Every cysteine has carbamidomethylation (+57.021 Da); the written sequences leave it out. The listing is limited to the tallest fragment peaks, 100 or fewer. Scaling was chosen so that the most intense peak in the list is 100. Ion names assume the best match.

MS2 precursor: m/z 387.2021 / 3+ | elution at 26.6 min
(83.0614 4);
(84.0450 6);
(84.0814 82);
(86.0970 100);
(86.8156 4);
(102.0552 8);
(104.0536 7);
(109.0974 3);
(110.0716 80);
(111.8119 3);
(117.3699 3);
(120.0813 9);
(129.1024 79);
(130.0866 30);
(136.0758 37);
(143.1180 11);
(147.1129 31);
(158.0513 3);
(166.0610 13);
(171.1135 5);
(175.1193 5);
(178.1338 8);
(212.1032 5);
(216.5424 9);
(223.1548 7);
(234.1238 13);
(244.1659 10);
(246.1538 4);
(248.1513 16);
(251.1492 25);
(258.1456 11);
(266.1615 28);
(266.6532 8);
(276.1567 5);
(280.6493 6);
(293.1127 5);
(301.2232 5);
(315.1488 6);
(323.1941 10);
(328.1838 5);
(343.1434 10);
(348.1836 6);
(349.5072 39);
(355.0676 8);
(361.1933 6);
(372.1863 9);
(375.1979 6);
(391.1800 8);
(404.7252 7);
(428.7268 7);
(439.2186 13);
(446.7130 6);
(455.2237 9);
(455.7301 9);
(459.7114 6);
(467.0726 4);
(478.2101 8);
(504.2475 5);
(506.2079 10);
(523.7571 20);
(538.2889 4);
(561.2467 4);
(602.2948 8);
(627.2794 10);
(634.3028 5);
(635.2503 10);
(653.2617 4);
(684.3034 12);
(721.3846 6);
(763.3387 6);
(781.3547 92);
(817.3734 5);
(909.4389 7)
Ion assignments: 84.0450 imm(E-H2O); 84.0814 imm(K-NH3); 86.0970 imm(L/I); 102.0552 imm(E); 104.0536 imm(M); 110.0716 imm(H); 129.1024 y1-H2O; 130.0866 y1-NH3; 136.0758 imm(Y); 147.1129 y1; 212.1032 internal-PGG; 223.1548 a2; 251.1492 b2; 258.1456 y2-H2O; 266.1615 internal-HK; 276.1567 y2; 293.1127 internal-YE; 343.1434 internal-PGGM; 349.5072 y9^3; 361.1933 b7^2; 391.1800 y7^2; 439.2186 y3; 446.7130 y8-NH3^2; 455.2237 y8^2; 506.2079 internal-PGGMY; 523.7571 y9^2; 627.2794 y5; 635.2503 internal-PGGMYE; 684.3034 y6; 721.3846 b7; 763.3387 y7-H2O; 781.3547 y7; 909.4389 y8
Putative peptide: LHKPGGMYEK
Confidence: near certain
Formula: C52H82N14O14S
Calculated monoisotopic mass: 1158.5856 Da
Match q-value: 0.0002
Source protein: Uncharacterized protein (PBR_2062, D8DWM8)
Position in protein: 175-184
Residues the ladder does not order: G6-M7

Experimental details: Biological source: Segatella baroniae B14. Prevotella bryantii B14 was grown anaerobically with or without monensin (ethanol vehicle control) and sampled over 72 h for label-free proteomics. The design compares monensin-treated and control cultures across time points, with triplicate cultures. Sample conditions: strain: B14; material: cells; medium: M2-B. Proteins were digested with trypsin. Precursors were fragmented using HCD; instrument: Q Exactive HF.